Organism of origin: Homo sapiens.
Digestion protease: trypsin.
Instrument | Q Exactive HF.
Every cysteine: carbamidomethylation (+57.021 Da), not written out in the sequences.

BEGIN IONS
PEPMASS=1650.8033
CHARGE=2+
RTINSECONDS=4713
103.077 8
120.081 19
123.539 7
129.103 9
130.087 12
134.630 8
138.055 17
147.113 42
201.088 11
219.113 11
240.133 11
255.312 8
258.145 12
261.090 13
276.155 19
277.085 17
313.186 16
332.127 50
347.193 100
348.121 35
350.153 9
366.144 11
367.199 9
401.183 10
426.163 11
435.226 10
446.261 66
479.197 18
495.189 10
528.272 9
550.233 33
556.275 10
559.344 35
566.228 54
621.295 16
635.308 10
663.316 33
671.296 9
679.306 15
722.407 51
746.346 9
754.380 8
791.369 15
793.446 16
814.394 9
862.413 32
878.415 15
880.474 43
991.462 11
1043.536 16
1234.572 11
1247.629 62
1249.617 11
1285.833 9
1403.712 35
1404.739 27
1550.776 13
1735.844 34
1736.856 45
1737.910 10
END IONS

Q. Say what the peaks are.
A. 147.113 -> y1+ +K | 276.155 -> y2+ +E | 347.193 -> y3+ +A | 446.261 -> y4+ +V | 559.344 -> y5+ +L | 722.407 -> y6+ +Y | 793.446 -> y7+ +A | 880.474 -> y8+ +S | 1043.536 -> y9+ +Y | 1247.629 -> y11+ +GF | 1403.712 -> y13+ +GV | 1550.776 -> y14+ +F | 1735.844 -> y16+ +GQ | 219.113 -> b2+ +AF | 350.153 -> b3+ +M | 479.197 -> b4+ +E | 550.233 -> b5+ +A | 663.316 -> b6+ +L | 791.369 -> b7+ +Q | 862.413 -> b8+ +A | 129.103 -> y1-H2O+ | 130.087 -> y1-NH3+ | 258.145 -> y2-H2O+ | 201.088 -> EA internal | 261.090 -> ME internal | 313.186 -> ALQ internal | 332.127 -> MEA internal | 435.226 -> SAYL internal | 120.081 -> immonium F | 1736.856 -> y16+ iso1

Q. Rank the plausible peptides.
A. AFMEALQAGADISM[Oxidation]IGQFGVGFYSAYLVAEK
Probability: 98%